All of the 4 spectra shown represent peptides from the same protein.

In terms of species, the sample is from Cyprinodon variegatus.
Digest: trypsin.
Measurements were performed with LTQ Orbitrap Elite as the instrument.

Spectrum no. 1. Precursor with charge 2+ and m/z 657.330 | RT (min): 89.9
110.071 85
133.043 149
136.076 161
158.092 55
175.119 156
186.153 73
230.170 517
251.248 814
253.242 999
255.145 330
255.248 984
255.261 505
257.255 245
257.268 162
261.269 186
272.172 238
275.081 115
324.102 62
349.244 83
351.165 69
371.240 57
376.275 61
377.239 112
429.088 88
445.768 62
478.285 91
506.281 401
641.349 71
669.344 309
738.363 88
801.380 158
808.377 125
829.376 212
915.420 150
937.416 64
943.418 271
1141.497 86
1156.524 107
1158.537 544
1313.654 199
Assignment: [TMT6plex]-FEYC[Carbamidomethyl]NVPR, probability 0.99
Fragment matches:
133.043	Imm-C(cam)
136.076	Imm-Y
158.092	y1-NH3
175.119	y1
230.170	intact tag
255.145	y2-NH3
272.172	y2
349.244	a1
371.240	y3
377.239	b1
478.285	a2
506.281	b2
641.349	a3
669.344	b3
801.380	a4
808.377	y6
829.376	b4
915.420	a5
937.416	y7
943.418	b5
1313.654	prec

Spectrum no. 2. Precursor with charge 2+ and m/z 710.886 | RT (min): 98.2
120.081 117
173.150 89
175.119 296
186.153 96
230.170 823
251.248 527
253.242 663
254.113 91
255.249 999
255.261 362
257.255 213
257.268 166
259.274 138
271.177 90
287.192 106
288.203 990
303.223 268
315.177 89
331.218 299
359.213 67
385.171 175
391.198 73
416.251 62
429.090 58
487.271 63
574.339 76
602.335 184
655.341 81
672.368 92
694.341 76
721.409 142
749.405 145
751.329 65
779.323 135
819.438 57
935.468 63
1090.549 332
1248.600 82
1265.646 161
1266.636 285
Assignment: [TMT6plex]-TPSSFPTADLR, probability 0.99
Fragment matches:
120.081	Imm-F
175.119	y1
230.170	intact tag
271.177	y2-NH3
288.203	y2
303.223	a1
331.218	b1
385.171	internal PTAD
574.339	a4
602.335	b4
655.341	y6-NH3
672.368	y6
721.409	a5
749.405	b5
819.438	y7
1090.549	y10

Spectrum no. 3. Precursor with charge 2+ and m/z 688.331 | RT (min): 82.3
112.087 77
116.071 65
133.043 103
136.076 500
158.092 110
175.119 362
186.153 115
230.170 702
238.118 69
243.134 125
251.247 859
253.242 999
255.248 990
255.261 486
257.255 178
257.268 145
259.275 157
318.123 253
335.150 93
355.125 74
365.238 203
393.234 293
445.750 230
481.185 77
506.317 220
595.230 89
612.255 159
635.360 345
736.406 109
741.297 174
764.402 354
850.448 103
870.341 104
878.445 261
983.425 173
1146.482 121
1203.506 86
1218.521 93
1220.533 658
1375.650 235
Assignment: [TMT6plex]-YLEENYC[Carbamidomethyl]R, probability 0.99
Fragment matches:
112.087	Imm-R-NH3
133.043	Imm-C(cam)
136.076	Imm-Y
158.092	y1-NH3
175.119	y1
230.170	intact tag
318.123	y2-NH3
335.150	y2
365.238	a1
393.234	b1
481.185	y3-NH3
506.317	b2
595.230	y4-NH3
612.255	y4
635.360	b3
736.406	a4
741.297	y5
764.402	b4
850.448	a5
870.341	y6
878.445	b5
983.425	y7
1375.650	prec

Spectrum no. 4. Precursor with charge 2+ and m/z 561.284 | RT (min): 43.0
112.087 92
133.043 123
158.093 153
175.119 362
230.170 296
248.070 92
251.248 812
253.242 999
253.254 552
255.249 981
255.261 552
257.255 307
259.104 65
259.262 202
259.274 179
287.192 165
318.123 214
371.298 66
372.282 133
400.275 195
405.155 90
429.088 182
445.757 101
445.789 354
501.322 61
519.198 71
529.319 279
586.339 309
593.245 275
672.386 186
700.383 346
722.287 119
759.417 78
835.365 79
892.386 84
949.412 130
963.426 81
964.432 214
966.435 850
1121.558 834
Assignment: [TMT6plex]-GLEGNSC[Carbamidomethyl]R, probability 0.99
Fragment matches:
112.087	Imm-R-NH3
133.043	Imm-C(cam)
158.093	y1-NH3
175.119	y1
230.170	intact tag
259.104	internal GNS
287.192	b1
318.123	y2-NH3
372.282	a2
400.275	b2
405.155	y3-NH3
501.322	a3
519.198	y4-NH3
529.319	b3
586.339	b4
593.245	y5
672.386	a5
700.383	b5
722.287	y6
835.365	y7
1121.558	prec

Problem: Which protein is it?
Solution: Plasminogen (A0A3Q2D697).

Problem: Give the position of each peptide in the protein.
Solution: YLEENYCR (228-235), FEYCNVPR (344-351), TPSSFPTADLR (405-415), GLEGNSCR (516-523).

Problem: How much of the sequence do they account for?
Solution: 4%, that is 35 of 799 residues.